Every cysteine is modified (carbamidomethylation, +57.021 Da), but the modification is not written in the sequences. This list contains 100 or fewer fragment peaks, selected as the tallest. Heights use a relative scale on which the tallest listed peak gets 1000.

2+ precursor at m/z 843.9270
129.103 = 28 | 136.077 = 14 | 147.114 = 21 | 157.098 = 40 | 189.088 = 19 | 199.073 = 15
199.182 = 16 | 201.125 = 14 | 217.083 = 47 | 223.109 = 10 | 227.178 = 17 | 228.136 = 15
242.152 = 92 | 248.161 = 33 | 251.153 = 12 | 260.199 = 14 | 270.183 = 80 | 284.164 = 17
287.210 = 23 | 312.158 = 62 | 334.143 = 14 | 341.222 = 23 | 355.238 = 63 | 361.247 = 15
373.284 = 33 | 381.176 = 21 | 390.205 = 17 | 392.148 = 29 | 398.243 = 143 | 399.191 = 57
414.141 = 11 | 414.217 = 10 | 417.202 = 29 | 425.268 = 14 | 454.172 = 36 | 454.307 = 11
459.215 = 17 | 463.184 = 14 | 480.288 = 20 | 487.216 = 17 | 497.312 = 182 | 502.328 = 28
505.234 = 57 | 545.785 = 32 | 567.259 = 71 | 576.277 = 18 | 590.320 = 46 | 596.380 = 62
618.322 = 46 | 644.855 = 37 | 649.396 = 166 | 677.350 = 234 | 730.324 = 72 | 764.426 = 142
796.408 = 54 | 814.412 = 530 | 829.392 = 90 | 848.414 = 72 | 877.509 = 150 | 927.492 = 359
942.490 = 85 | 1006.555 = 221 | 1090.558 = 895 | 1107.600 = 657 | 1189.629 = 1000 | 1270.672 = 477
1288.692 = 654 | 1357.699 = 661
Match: DTISYTELDFELIK - 99%
PTMs: none | Chemical formula: C77H119N15O27 | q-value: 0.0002 | Protein: Olfactomedin-4 (OLFM4, Q6UX06) | Residues: 147-160 | Species: Homo sapiens | Observed mass: 1685.839 Da | Order taken from the database: D1-T2
Fragment annotation: y11 = 1357.70, y9 = 1107.60, y10 = 1270.67, y8 = 1006.56, y5 = 649.40, y7 = 877.51, y6 = 764.43, b3-H2O = 312.16, b4-H2O = 399.19, internal ELDF = 505.23, b2 = 217.08, y3 = 373.28, b4 = 417.20, internal DFE = 392.15, y4 = 502.33, y1-H2O = 129.10, y1 = 147.11, a2 = 189.09, internal TELD = 459.22, internal FEL = 390.21, internal LI = 227.18, internal LI-CO = 199.18, b2-H2O = 199.07, y2 = 260.20, internal IS = 201.13, Y immonium = 136.08

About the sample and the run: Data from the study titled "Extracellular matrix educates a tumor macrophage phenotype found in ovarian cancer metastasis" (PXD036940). The sample was sourced from Homo sapiens. The sample: clinical group: ovarian cancer metastasis; extract: ECM enrichment, urea solubilization, trypsin digest. Protein digestion was performed with trypsin. The spectra were recorded on Q Exactive.